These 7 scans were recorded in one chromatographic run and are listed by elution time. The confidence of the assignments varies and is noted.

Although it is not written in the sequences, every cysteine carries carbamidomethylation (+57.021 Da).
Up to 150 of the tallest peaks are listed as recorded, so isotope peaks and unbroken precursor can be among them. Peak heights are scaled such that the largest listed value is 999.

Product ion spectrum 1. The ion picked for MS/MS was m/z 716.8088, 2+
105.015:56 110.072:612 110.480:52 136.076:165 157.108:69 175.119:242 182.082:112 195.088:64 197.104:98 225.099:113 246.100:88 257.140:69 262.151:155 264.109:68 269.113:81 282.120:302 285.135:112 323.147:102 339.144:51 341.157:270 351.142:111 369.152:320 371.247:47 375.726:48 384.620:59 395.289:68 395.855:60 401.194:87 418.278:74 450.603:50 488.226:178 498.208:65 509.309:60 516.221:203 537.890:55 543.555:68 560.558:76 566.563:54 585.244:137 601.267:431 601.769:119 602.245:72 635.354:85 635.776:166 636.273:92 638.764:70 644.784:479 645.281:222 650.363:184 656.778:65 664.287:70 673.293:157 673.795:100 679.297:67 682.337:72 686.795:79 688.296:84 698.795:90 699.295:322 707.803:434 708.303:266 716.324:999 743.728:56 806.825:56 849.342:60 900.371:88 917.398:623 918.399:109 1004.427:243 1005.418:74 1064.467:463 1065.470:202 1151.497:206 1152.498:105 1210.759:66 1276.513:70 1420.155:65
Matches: unidentified

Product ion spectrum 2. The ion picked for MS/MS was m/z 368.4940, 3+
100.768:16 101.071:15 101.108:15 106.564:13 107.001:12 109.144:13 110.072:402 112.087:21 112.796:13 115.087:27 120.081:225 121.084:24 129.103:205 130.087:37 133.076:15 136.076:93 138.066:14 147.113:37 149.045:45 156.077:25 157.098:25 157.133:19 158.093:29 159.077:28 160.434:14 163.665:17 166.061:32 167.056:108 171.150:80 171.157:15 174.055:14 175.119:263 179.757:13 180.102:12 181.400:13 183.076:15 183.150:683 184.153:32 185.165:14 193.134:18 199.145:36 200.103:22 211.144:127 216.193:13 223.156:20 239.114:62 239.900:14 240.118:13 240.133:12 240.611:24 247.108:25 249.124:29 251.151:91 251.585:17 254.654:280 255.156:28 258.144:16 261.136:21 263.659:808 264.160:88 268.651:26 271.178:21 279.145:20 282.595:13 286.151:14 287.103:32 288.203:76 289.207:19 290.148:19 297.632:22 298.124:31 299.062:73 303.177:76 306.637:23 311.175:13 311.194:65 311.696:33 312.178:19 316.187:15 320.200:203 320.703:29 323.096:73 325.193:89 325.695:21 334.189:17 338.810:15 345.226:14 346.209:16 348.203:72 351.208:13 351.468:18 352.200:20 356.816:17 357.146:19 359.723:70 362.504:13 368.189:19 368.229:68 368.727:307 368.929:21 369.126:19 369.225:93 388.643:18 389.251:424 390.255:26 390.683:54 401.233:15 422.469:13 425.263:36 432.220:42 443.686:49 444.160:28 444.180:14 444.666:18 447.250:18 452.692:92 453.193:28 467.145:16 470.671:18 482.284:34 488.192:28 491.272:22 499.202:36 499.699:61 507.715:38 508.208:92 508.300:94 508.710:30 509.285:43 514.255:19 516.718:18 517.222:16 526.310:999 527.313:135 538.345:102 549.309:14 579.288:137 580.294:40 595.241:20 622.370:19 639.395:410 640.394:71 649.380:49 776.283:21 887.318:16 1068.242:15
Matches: unknown

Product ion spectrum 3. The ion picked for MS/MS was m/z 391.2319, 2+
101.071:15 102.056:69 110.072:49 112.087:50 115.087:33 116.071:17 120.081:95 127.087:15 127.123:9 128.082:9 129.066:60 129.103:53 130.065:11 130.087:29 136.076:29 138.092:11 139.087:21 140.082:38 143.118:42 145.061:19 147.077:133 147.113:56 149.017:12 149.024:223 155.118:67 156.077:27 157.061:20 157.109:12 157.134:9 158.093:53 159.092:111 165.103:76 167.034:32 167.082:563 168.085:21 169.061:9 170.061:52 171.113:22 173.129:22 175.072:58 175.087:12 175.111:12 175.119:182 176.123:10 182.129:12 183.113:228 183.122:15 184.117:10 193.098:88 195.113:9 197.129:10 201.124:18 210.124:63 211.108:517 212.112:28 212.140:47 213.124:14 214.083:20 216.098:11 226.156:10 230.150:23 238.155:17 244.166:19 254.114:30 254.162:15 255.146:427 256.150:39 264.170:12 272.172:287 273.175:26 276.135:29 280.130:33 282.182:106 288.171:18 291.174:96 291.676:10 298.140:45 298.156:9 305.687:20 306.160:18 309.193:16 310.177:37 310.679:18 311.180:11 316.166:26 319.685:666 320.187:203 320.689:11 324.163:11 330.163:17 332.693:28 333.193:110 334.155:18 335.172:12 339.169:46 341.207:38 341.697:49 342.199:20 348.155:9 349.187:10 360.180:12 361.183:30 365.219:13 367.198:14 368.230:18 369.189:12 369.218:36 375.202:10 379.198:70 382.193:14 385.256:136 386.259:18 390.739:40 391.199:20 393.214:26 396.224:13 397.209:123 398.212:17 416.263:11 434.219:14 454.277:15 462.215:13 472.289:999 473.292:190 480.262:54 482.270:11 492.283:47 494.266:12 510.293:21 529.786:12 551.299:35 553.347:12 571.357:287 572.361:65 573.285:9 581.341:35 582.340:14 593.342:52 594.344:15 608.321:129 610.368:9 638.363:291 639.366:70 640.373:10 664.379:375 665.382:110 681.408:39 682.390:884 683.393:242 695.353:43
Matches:
- (ac)-PGLSLPR | 25%
- (ac)-PGLSIPR | 25%
- none of these | 50%
Fragment assignments, assuming the first: y4 472.289, y2-NH3 255.146, y2 272.172, y4 isotope 473.292, y1 175.119, y3 385.256, b4 397.209, a3 282.182, b4-H2O 379.198, y1-NH3 158.093, imm. R-NH3 112.087, b5-H2O 492.283, y2-NH3 isotope 256.150, b3 310.177, y2 isotope 273.175, b5 510.293, y3-NH3 368.230, y3 isotope 386.259, b4 isotope 398.212, y2-H2O 254.162, y4-H2O 454.277, y1-H2O 157.109, b3 isotope 311.180, y1 isotope 176.123

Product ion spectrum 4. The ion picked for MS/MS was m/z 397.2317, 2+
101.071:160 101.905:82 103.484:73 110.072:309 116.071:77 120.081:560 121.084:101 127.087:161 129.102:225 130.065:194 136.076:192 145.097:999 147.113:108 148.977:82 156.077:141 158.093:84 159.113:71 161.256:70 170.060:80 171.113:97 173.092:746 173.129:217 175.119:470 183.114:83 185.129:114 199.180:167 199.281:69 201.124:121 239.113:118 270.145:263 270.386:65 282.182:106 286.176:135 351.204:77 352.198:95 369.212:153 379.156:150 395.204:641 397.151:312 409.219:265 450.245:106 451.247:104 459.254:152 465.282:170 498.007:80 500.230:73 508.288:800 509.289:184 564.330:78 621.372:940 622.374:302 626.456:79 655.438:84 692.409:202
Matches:
- TALLGYR | 85%
- none of these | 15%
Error: -0.7 ppm
Residues the ladder does not order: G5-Y6
Fragment assignments: a2 145.097, y5 621.372, y4 508.288, b2 173.092, y3 395.204, y1 175.119, y5 isotope 622.374, y6 692.409, imm. Y 136.076, y4 isotope 509.289, b3 286.176, int. AL 185.129, int. LG 171.113, y1-NH3 158.093

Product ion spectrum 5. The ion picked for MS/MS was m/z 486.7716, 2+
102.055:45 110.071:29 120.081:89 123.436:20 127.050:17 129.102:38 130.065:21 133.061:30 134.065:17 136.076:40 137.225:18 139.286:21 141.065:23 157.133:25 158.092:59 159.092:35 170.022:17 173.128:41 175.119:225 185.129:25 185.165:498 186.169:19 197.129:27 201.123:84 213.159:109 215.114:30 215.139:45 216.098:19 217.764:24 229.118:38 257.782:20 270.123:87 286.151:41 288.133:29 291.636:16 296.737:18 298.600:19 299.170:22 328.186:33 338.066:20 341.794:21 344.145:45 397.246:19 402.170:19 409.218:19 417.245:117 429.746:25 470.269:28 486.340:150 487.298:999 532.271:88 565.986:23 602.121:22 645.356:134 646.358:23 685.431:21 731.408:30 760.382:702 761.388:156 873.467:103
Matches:
- VIDIDLER | 95%
Error: -0.1 ppm
Residues the ladder does not order: L6-E7
Fragment assignments: y6 760.382, a2 185.165, y1 175.119, y6 isotope 761.388, y5 645.356, y3 417.245, b2 213.159, y7 873.467, y4 532.271, int. ID-CO 201.123, y1-NH3 158.092, int. DID 344.145, imm. E 102.055, y2-H2O 286.151, int. ID 229.118, b3 328.186, y5 isotope 646.358, a2 isotope 186.169

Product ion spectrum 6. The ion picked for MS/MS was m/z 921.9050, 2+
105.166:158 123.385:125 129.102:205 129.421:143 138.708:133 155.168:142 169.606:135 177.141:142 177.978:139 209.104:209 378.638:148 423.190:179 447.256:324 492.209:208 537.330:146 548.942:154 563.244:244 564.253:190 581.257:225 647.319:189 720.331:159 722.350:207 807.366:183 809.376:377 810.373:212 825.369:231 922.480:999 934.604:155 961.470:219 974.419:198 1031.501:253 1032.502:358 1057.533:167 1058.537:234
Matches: none found

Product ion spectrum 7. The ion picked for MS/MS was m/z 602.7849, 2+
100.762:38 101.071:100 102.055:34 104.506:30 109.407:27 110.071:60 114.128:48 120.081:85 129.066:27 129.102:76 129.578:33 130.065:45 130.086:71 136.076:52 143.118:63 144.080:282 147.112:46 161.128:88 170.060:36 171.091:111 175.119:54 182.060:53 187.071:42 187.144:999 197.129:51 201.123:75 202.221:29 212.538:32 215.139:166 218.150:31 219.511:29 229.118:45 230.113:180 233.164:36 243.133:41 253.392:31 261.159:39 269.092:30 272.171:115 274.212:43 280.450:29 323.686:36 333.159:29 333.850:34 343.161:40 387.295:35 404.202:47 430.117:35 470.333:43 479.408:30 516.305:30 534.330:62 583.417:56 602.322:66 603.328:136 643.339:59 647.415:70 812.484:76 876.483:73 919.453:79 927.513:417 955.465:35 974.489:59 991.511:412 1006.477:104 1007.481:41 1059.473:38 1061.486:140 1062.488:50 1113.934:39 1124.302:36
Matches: no confident match

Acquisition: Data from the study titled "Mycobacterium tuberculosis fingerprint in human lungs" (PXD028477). Organisms in this study: Homo sapiens and Mycobacterium tuberculosis H37Rv. Recorded for this sample: material: exhaled breath condensate; extract: total protein, trypsin digest. Protein cleavage by trypsin. Mass spectrometer: Q Exactive HF-X.